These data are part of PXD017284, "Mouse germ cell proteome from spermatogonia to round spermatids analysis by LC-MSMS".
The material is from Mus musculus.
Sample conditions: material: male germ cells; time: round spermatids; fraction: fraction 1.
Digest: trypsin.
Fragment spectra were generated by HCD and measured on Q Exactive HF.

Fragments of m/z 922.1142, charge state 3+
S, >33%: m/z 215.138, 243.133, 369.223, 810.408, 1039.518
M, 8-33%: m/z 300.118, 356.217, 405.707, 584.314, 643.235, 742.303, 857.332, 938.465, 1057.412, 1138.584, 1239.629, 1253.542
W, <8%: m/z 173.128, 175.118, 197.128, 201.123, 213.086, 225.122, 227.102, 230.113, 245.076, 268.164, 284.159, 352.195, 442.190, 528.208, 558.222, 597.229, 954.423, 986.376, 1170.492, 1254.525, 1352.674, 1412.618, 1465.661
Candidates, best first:
* EIIPDSPMDVDEALTVTQPESQPPR: 0.90
Elemental formula: C118H190N30O44S
Intensity explained: 82%
Backbone bonds with an ion: 11 of 24
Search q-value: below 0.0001
Source protein: Mediator of DNA damage checkpoint protein 1 (Mdc1, Q5PSV9)
Protein positions: 456-480
Precursor neutral mass: 2763.321 Da
Order taken from the database: E1-I2, P4-A13, P19-E20, S21-Q22
Peak annotations: 173.13 TV-CO internal | 175.12 y1 | 201.12 TV internal | 213.09 PD internal | 215.14 a2 | 225.12 b2-H2O | 227.10 PE internal | 230.11 TQ internal | 243.13 b2 | 245.08 DE internal | 300.12 PDS internal | 352.20 y3-NH3 | 356.22 b3 | 369.22 y3 | 405.71 y7++ | 442.19 QPES internal | 528.21 PDSPM internal | 558.22 PMDVD internal | 584.31 y5 | 643.24 PDSPMD internal | 810.41 y7 | 938.47 y8 | 1039.52 y9 | 1138.58 y10 | 1239.63 y11 | 1412.62 b13